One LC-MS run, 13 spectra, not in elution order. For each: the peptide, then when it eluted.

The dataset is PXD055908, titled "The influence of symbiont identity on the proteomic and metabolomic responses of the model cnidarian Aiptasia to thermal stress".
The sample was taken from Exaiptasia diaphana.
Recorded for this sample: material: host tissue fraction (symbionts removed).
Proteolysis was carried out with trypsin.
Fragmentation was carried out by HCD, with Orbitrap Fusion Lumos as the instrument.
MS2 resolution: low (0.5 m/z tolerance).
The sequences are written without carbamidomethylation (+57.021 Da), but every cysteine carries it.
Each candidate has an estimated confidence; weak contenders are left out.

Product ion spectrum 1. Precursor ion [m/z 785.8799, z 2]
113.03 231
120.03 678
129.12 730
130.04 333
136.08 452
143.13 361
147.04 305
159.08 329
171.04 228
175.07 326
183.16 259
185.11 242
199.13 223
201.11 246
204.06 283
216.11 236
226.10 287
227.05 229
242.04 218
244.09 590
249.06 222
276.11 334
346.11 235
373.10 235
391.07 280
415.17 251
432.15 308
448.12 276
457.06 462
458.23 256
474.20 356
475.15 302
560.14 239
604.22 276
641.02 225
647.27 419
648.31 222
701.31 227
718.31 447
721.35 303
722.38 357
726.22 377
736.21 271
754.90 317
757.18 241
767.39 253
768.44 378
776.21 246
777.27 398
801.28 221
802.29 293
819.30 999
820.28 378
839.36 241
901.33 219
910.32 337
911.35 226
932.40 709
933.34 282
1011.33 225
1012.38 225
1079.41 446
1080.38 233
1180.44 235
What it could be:
- QDFTFITASQNNGK - 99%
Peak identities:
F immonium	120.03
y1-H2O	129.12
y1	147.04
y2	204.06
a2	216.11
b2-H2O	226.10
b2	244.09
b3-H2O	373.10
b3	391.07
y4-NH3	415.17
y4	432.15
b4-H2O	474.20
y5	560.14
y6	647.27
y6 isotope	648.31
y7-NH3	701.31
y7	718.31
y8-H2O	801.28
y8-NH3	802.29
y8	819.30
y8 isotope	820.28
y9	932.40
y9 isotope	933.34
b9	1011.33
y10	1079.41
y10 isotope	1080.38
y11	1180.44
Recorded at 56.7 min

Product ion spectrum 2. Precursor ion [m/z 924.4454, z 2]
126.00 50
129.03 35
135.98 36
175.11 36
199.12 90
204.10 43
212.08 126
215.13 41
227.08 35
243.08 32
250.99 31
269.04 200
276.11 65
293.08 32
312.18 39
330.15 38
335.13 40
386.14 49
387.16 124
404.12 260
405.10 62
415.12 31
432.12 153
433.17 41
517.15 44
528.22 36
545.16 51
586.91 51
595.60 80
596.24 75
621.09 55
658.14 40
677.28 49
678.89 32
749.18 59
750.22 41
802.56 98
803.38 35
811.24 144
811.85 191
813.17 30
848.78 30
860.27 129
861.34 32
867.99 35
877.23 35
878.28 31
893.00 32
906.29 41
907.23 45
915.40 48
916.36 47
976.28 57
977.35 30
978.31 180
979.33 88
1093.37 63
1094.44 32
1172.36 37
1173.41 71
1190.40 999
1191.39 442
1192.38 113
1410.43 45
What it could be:
- ILPNGYPDTQQSEETR - 99%
Peak identities:
Y immonium	135.98
y1	175.11
a2	199.12
b2	227.08
y2	276.11
y3-H2O	387.16
y3	405.10
y4-NH3	517.15
y5	621.09
b6	658.14
y11(2+)	677.28
y6	749.18
y14(2+)	811.85
y7-NH3	860.27
y7-NH3 isotope	861.34
y7	877.23
precursor-H2O(2+)	915.40
y8	978.31
y8 isotope	979.33
y9	1093.37
y9 isotope	1094.44
y10-H2O	1172.36
y10-NH3	1173.41
y10	1190.40
y10 isotope	1191.39
y12	1410.43
Recorded at 43.1 min

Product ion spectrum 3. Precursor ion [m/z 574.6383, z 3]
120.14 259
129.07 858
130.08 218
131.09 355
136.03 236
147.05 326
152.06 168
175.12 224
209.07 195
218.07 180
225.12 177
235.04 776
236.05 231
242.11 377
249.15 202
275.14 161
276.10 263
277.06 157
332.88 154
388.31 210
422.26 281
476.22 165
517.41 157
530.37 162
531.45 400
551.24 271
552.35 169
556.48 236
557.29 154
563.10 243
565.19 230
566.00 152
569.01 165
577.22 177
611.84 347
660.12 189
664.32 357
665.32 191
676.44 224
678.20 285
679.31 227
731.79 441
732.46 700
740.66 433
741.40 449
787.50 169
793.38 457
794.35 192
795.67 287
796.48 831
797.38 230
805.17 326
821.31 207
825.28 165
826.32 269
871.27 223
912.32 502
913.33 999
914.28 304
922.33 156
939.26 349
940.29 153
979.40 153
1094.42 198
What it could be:
- LQEEKDSVELEFKK - 99%
Peak identities:
F immonium	120.14
y1-H2O	129.07
y1	147.05
b2	242.11
y2	275.14
y4(2+)	276.10
y5(2+)	332.88
y3	422.26
y4	551.24
b10-H2O(2+)	577.22
y10(2+)	611.84
y5	664.32
y5 isotope	665.32
y11(2+)	676.44
y12(2+)	740.66
y6	793.38
y6 isotope	794.35
y13(2+)	805.17
y8	979.40
y9	1094.42
Recorded at 37.5 min

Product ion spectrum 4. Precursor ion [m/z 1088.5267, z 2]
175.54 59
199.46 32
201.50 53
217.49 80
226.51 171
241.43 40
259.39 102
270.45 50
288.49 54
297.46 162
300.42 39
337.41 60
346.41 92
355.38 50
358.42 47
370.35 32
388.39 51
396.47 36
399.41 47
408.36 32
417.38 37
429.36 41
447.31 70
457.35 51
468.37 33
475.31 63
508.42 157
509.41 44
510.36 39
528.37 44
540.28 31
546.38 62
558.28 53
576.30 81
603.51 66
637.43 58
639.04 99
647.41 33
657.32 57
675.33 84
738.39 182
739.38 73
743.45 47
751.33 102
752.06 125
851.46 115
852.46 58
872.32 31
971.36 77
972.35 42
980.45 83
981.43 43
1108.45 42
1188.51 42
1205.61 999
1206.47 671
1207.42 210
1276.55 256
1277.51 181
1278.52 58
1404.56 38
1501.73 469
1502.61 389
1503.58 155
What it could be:
- VTSEEEPQAPQEITEGYIR - 99%
Peak identities:
y4	508.42
y4 isotope	509.41
b5-H2O	528.37
y10(2+)	603.51
y5	637.43
y11(2+)	639.04
a6	647.41
b6-H2O	657.32
b6	675.33
y6	738.39
y6 isotope	739.38
y13(2+)	751.33
y7	851.46
y7 isotope	852.46
a8	872.32
b9	971.36
b9 isotope	972.35
y8	980.45
y8 isotope	981.43
y9	1108.45
y10-NH3	1188.51
y10	1205.61
y10 isotope	1206.47
y11	1276.55
y11 isotope	1277.51
y12	1404.56
y13	1501.73
y13 isotope	1502.61
Recorded at 60.8 min

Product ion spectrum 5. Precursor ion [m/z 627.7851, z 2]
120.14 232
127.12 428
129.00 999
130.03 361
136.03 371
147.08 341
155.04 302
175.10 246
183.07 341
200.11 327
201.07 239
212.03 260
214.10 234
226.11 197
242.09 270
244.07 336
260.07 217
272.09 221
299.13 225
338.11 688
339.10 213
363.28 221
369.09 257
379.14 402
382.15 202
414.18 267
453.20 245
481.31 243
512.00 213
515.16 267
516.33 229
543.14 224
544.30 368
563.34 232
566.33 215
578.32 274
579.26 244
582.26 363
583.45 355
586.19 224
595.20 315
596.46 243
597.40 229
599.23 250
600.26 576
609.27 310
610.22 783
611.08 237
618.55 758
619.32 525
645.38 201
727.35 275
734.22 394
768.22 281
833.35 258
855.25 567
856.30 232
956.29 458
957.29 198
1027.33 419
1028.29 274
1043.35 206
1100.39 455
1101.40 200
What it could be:
- GPGSTSSVEDYR - 99%
Peak identities:
a2	127.12
Y immonium	136.03
b2	155.04
y1	175.10
b3	212.03
b4	299.13
y2	338.11
b5-H2O	382.15
y3	453.20
y4	582.26
y11(2+)	599.23
precursor-H2O(2+)	618.55
y6	768.22
y7	855.25
y7 isotope	856.30
y8	956.29
y8 isotope	957.29
y9	1043.35
y10	1100.39
y10 isotope	1101.40
Recorded at 28.9 min

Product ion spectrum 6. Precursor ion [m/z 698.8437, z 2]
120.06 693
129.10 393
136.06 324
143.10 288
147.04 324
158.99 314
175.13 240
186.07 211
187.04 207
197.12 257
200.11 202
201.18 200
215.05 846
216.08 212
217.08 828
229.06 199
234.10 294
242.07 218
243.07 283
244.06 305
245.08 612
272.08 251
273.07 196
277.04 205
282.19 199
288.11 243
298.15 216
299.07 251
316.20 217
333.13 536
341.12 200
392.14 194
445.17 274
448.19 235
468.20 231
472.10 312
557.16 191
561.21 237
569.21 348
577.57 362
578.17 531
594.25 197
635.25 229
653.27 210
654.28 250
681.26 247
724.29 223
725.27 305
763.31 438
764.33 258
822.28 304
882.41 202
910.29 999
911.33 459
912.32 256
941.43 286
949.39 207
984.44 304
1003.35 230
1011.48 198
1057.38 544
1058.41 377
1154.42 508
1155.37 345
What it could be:
- ELPFFSDIDWK - 99%
Peak identities:
F immonium	120.06
y1-H2O	129.10
y1	147.04
W immonium	158.99
a2	215.05
b2	243.07
y2	333.13
y3	448.19
y4	561.21
y9(2+)	578.17
y6	763.31
y6 isotope	764.33
y7	910.29
y7 isotope	911.33
b8	949.39
y8	1057.38
y8 isotope	1058.41
y9	1154.42
y9 isotope	1155.37
Recorded at 84.1 min

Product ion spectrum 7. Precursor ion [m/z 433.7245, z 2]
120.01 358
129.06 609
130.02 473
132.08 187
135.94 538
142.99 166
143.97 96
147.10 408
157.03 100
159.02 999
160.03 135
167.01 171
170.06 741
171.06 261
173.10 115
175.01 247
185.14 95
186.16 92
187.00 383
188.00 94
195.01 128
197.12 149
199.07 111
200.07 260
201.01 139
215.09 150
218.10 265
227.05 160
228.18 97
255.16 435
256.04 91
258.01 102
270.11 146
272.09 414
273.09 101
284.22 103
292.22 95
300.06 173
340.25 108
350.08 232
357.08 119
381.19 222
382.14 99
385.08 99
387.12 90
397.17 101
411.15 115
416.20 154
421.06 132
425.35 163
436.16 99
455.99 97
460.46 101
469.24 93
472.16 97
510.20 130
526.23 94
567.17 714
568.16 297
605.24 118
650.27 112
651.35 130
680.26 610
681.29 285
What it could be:
- WLGEYAK - 99%
Peak identities:
y1-H2O	129.06
Y immonium	135.94
y1	147.10
y2-H2O	200.07
y2	218.10
a2	272.09
y5(2+)	284.22
b2	300.06
b3	357.08
y3	381.19
y4	510.20
y5	567.17
y5 isotope	568.16
y6	680.26
y6 isotope	681.29
Recorded at 40.3 min

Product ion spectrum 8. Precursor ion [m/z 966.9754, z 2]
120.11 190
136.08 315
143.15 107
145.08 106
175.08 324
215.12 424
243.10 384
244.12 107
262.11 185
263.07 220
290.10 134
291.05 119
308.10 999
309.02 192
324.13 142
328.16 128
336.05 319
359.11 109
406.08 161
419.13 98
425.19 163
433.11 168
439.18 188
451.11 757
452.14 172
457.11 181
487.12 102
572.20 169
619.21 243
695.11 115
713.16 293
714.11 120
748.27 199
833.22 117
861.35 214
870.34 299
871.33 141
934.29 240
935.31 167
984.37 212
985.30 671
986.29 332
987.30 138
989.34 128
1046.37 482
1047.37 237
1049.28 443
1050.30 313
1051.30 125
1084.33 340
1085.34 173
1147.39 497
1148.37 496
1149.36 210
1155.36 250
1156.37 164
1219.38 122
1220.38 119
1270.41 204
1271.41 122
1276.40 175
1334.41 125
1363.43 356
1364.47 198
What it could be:
- ELVDLSETGQLESLEDR - 99%
Peak identities:
y1	175.08
a2	215.12
b2	243.10
y2	290.10
b3-H2O	324.13
y3	419.13
b4-H2O	439.18
b4	457.11
y5	619.21
y6	748.27
y7	861.35
y8	989.34
y9	1046.37
y9 isotope	1047.37
y10	1147.39
y11	1276.40
y12	1363.43
y12 isotope	1364.47
Recorded at 76.3 min

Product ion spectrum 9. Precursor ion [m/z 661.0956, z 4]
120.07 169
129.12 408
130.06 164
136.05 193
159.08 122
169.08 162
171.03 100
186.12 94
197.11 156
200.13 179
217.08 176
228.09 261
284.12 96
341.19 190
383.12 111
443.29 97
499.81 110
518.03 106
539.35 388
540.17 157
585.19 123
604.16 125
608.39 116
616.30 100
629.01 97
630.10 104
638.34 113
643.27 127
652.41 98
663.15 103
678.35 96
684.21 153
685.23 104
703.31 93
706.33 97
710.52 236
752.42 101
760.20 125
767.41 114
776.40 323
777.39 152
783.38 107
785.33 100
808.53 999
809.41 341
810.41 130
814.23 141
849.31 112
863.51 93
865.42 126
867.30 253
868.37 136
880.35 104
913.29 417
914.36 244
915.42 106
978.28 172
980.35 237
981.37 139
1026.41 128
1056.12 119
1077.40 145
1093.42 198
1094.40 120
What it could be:
- TDEGKPWVLPVVDKVELQM(+15.99)AQDK - 99%
Peak identities:
y1-H2O	129.12
W immonium	159.08
b2	217.08
y14(3+) or y9(2+)	539.35
y14(2+)	808.53
b7	814.23
y7	849.31
b8	913.29
y8	978.28
b9	1026.41
y18(2+)	1056.12
y9	1077.40
Recorded at 67.7 min

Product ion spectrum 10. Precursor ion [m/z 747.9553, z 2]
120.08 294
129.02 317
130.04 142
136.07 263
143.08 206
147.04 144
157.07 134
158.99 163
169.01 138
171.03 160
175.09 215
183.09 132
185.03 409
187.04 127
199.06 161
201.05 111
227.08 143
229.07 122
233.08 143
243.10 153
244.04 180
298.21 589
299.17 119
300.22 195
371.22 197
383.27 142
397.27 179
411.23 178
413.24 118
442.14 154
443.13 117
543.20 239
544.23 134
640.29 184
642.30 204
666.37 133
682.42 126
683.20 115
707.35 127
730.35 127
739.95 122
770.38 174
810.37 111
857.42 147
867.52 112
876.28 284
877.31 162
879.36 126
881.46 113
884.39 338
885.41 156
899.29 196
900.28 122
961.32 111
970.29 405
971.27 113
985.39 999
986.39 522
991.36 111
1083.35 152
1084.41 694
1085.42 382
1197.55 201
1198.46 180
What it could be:
- LALLVTNQVTAPVR - 99%
Peak identities:
a2	157.07
y1	175.09
b2	185.03
b3	298.21
y3	371.22
a4	383.27
b4	411.23
y4	442.14
y5	543.20
y6	642.30
b7-H2O	707.35
y7	770.38
y8	884.39
y8 isotope	885.41
y9	985.39
y9 isotope	986.39
y10	1084.41
y10 isotope	1085.42
y11	1197.55
y11 isotope	1198.46
Recorded at 65.6 min

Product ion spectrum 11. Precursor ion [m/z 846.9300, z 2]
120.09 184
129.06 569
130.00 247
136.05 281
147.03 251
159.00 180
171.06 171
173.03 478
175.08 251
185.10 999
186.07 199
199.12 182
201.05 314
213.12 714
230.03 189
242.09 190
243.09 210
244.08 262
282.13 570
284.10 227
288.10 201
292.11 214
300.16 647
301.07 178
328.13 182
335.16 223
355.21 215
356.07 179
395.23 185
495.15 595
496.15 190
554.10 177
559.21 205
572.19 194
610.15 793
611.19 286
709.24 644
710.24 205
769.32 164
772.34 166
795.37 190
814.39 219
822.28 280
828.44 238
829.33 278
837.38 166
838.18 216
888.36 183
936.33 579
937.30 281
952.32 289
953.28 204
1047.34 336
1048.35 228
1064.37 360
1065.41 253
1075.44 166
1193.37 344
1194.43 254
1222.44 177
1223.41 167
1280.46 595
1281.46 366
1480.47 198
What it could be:
- LVSLSEQNLVDCSTK - 99%
Peak identities:
y1-H2O	129.06
y1	147.03
a2	185.10
b2	213.12
y2-H2O	230.03
b3-H2O	282.13
b3	300.16
y3	335.16
b4-H2O	395.23
y4	495.15
y4 isotope	496.15
y5	610.15
y6	709.24
y6 isotope	710.24
y7	822.28
y8	936.33
y8 isotope	937.30
y9-NH3	1047.34
y9-NH3 isotope	1048.35
y9	1064.37
y9 isotope	1065.41
y10	1193.37
y10 isotope	1194.43
y11	1280.46
y11 isotope	1281.46
y13	1480.47
Recorded at 58.4 min

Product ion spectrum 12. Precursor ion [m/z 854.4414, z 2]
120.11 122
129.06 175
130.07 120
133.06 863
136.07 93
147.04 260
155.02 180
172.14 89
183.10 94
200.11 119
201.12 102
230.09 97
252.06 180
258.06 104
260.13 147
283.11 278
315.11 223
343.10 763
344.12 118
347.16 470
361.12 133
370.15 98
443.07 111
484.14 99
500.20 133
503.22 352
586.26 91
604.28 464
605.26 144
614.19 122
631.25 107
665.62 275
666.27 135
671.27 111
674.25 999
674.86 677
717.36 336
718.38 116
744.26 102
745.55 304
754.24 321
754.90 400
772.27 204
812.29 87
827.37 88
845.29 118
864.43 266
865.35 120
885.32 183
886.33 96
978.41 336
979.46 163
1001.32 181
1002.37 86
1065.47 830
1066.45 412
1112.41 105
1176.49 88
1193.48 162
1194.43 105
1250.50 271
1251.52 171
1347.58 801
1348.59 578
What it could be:
- LSCPGQSNFLTGVSIK - 99%
Peak identities:
F immonium	120.11
y1-H2O	129.06
y1	147.04
b2-H2O	183.10
y2	260.13
b3-H2O	343.10
y3	347.16
b3	361.12
y5	503.22
y6-H2O	586.26
y6	604.28
y6 isotope	605.26
y13(2+)	674.25
y7	717.36
y7 isotope	718.38
y14(2+)	754.24
precursor-H2O(2+)	845.29
y8	864.43
y8 isotope	865.35
y9	978.41
y9 isotope	979.46
y10	1065.47
y10 isotope	1066.45
y11-NH3	1176.49
y11	1193.48
y11 isotope	1194.43
y12	1250.50
y12 isotope	1251.52
y13	1347.58
y13 isotope	1348.59
Recorded at 65.2 min

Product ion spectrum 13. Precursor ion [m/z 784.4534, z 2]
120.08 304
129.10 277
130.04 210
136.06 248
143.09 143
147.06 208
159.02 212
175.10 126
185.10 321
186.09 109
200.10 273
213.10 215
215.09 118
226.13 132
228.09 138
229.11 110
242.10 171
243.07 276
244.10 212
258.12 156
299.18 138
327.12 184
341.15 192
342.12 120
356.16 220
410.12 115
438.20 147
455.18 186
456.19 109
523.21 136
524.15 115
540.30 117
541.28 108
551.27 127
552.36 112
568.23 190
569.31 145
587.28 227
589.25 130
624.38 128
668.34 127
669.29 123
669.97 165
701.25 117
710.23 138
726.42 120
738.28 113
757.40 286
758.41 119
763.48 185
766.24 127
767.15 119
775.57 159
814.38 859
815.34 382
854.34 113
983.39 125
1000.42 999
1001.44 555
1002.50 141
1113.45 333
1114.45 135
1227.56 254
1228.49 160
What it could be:
- VLQNLWGGINNLVK - 99%
Peak identities:
y1-H2O	129.10
y1	147.06
W immonium	159.02
a2	185.10
b2	213.10
y2-H2O	228.09
b3	341.15
b4-NH3	438.20
b4	455.18
a5	540.30
b5-NH3	551.27
b5	568.23
y5	587.28
y7	757.40
y7 isotope	758.41
precursor-H2O(2+)	775.57
y8	814.38
y8 isotope	815.34
y9	1000.42
y9 isotope	1001.44
y10	1113.45
y10 isotope	1114.45
y11	1227.56
y11 isotope	1228.49
Recorded at 82.9 min